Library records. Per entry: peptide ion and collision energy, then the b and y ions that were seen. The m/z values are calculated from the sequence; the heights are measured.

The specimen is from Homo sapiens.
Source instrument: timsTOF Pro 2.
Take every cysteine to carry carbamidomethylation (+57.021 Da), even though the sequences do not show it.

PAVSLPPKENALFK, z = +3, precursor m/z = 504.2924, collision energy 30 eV
[294.181, 0.478] <y2>
[355.198, 0.630] <b4>
[473.771, 1.000] <y8^2>
[522.298, 0.554] <y9^2>
[707.409, 0.109] <y13^2>
[946.536, 0.348] <y8>
[1043.588, 0.457] <y9>
[1156.672, 0.250] <y10>